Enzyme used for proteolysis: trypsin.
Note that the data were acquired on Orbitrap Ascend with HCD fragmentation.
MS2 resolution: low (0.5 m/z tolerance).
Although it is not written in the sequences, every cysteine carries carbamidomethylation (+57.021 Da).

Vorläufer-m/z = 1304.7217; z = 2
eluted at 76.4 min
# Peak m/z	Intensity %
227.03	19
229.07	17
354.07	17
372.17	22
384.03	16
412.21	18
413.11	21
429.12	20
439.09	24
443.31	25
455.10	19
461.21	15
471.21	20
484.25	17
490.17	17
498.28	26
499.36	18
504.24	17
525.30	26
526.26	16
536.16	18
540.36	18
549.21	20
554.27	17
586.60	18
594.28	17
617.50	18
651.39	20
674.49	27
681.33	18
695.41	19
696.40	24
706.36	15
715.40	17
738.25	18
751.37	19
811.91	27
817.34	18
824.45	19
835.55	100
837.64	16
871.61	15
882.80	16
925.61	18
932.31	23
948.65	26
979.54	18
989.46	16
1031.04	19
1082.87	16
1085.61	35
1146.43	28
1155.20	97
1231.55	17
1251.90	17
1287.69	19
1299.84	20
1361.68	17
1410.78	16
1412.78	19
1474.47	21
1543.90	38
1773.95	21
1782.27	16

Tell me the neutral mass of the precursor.
The neutral mass is 2607.429 Da, from (m/z − 1.00728) × 2.

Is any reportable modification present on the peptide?
Yes. What should be reported: a heavy SILAC label on K24.

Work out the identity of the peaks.
554.27 [y5]; 651.39 [y6]; 835.55 [y8]; 948.65 [y9]; 1085.61 [y10]; 1299.84 [y12]; 1412.78 [y13]; 1543.90 [y14]; 1155.20 [y22^2+]; 525.30 [b5]; 824.45 [b8]; 1410.78 [b13]; 1773.95 [b16]; 979.54 [b18^2+]

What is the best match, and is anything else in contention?
WLPAGDALLQMITIHLPSPVTAQK[Label:13C(6)15N(2)]
Est. probability: 0.99
Alternative assignments: n/a